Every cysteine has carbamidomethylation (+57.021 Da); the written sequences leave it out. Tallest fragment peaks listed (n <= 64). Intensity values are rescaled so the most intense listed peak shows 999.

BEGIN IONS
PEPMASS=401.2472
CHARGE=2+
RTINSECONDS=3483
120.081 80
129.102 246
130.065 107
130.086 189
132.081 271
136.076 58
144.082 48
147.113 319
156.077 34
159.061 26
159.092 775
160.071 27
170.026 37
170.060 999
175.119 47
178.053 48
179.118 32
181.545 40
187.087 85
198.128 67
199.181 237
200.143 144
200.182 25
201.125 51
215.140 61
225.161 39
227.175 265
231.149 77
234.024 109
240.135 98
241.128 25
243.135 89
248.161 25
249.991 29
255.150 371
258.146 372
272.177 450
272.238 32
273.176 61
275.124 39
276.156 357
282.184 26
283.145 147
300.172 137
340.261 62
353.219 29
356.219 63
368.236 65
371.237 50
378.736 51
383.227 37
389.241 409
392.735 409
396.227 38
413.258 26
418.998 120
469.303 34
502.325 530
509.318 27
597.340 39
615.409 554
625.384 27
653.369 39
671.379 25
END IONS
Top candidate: WLLIGSL 0.90
Molecular formula: C40H64N8O9
Monoisotopic mass: 800.4796 Da
Mass error: +0.3 ppm
Intensity explained: 49%
Cleavages seen: 4 of 6
Measured neutral mass: 800.480 Da
Peptide ends: one end was not made by the enzyme
Residues whose order the peaks leave open: G5-L7
Ions assigned: 159.092 [imm. W], 199.181 [internal LL-CO], 201.125 [y2-H2O], 227.175 [internal LL], 258.146 [y3-H2O], 272.177 [a2], 276.156 [y3], 300.172 [b2], 340.261 [internal LLI], 389.241 [y4], 392.735 [p-NH3++], 413.258 [b3], 502.325 [y5], 615.409 [y6]

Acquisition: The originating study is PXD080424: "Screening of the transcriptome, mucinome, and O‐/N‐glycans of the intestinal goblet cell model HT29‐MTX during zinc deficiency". The analysed material came from Homo sapiens. Peptides were produced with trypsin as the protease. The measurements used Orbitrap Eclipse as the mass spectrometer and HCD for fragmentation.